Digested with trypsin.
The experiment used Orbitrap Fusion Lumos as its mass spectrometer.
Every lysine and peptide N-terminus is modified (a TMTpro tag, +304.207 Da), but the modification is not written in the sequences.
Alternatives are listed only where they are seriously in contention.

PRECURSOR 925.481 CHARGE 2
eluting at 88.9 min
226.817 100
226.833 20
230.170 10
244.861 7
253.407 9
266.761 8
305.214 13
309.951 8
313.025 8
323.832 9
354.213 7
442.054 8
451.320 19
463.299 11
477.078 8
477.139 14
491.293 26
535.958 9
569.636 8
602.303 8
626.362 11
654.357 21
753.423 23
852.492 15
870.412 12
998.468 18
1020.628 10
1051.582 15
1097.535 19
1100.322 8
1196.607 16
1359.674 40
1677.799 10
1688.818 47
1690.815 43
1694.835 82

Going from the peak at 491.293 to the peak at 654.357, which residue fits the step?
With a residue mass of 163.063, tyrosine (Y) matches the gap of 163.064.

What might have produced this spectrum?
WYVVQAFSGFEGR (almost certain)

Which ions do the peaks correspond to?
305.21	intact tag
463.30	a1
491.29	b1
626.36	a2
654.36	b2
753.42	b3
852.49	b4
870.41	y8
998.47	y9
1051.58	b6
1097.54	y10
1196.61	y11
1359.67	y12